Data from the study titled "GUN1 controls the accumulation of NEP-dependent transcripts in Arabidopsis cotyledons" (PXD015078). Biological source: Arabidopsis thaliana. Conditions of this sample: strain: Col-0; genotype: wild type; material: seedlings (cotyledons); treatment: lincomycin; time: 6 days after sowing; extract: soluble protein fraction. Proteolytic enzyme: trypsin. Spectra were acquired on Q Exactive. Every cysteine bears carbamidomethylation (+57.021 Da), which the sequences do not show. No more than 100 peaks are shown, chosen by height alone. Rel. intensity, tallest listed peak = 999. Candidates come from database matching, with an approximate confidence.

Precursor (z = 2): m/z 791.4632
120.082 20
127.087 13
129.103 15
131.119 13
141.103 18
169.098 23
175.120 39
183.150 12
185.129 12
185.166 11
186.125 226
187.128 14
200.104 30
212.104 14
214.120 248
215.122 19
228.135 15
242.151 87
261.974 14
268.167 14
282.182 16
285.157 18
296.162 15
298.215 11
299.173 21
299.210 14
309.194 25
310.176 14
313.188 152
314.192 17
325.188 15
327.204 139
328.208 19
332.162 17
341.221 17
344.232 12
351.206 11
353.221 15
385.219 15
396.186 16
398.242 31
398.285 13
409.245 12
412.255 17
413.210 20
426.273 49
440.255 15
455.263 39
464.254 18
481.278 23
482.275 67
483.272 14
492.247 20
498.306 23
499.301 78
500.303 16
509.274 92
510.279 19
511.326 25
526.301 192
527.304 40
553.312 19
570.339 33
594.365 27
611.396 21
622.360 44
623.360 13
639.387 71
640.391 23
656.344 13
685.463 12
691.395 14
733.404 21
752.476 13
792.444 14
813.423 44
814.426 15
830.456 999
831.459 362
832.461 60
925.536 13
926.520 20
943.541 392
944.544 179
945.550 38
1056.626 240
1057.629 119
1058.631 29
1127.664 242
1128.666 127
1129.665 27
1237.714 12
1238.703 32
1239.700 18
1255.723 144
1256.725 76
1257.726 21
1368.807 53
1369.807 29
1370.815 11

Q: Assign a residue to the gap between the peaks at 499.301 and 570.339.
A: gap=71.038; residue=alanine (A); residue mass=71.037

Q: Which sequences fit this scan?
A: NVLQAIIPYAPNLR
Confidence: very high
Other candidates: none

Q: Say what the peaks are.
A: int AP-CO at 141.103, int AP at 169.098, y1 at 175.120, int AI at 185.129, a2 at 186.125, a2 isotope at 187.128, int QA at 200.104, int PN at 212.104, b2 at 214.120, b2 isotope at 215.122, int NL at 228.135, int LQ at 242.151, int AII at 298.215, a3 at 299.210, b3-H2O at 309.194, b3-NH3 at 310.176, int LQA at 313.188, int LQA isotope at 314.192, int PNL at 325.188, b3 at 327.204, b3 isotope at 328.208, int PYA at 332.162, int VLQ at 341.221, y3-NH3 at 385.219, int VLQA at 412.255, int LQAI at 426.273, b4 at 455.263, y4-NH3 at 482.275, a5 at 498.306, y4 at 499.301, y4 isotope at 500.303, b5-NH3 at 509.274, b5-NH3 isotope at 510.279, b5 at 526.301, b5 isotope at 527.304, y5-NH3 at 553.312, y5 at 570.339, b6-NH3 at 622.360, b6-NH3 isotope at 623.360, b6 at 639.387, b6 isotope at 640.391, int PYAPNL at 656.344, y6 at 733.404, b7 at 752.476, y7-NH3 at 813.423, y7-NH3 isotope at 814.426, y7 at 830.456, y7 isotope at 831.459, y7 2nd isotope at 832.461, y8-NH3 at 926.520, y8 at 943.541, y8 isotope at 944.544, y8 2nd isotope at 945.550, y9 at 1056.626, y9 isotope at 1057.629, y9 2nd isotope at 1058.631, y10 at 1127.664, y10 isotope at 1128.666, y10 2nd isotope at 1129.665, y11-NH3 at 1238.703, y11-NH3 isotope at 1239.700, y11 at 1255.723, y11 isotope at 1256.725, y11 2nd isotope at 1257.726, y12 at 1368.807, y12 isotope at 1369.807, y12 2nd isotope at 1370.815